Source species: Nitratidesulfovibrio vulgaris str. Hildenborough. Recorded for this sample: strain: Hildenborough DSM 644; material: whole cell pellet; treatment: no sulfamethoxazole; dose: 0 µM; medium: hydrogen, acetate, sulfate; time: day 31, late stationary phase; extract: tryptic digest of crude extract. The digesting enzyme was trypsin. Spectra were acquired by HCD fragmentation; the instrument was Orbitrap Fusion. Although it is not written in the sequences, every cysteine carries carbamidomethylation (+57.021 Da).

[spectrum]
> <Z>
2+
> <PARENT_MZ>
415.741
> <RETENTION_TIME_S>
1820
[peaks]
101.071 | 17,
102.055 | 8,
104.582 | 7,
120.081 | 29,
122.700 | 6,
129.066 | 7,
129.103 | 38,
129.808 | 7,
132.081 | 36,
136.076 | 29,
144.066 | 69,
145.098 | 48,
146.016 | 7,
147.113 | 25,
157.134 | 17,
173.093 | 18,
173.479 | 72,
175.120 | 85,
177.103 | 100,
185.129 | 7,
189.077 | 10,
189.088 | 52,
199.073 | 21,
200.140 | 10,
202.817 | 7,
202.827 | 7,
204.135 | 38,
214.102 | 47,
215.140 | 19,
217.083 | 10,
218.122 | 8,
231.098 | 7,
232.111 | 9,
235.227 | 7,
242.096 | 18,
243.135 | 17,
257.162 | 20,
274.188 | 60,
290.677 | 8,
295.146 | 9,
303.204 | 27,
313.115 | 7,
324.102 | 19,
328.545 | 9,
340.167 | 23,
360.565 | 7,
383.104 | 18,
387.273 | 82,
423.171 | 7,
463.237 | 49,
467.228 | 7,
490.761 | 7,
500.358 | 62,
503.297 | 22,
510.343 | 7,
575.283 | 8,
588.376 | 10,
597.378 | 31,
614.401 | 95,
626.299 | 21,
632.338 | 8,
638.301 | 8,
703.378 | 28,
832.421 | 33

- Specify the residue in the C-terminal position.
  Arginine, R.

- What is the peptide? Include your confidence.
  1) DTNLLVR, very strong

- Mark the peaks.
  175.12 y1 | 189.09 a2 | 199.07 b2-H2O | 217.08 b2 | 257.16 y2-NH3 | 274.19 y2 | 313.12 b3-H2O | 387.27 y3 | 500.36 y4 | 597.38 y5-NH3 | 614.40 y5

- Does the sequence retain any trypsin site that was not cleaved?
  There are none.

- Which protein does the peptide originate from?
  TPR domain protein/response regulator receiver domain protein (DVU_2937, Q727B8), residues 92 to 98.

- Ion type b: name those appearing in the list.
  b2.

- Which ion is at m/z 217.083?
  For m/z 217.083, the assignment is b2: the first 2 residues (DT), charge 1+.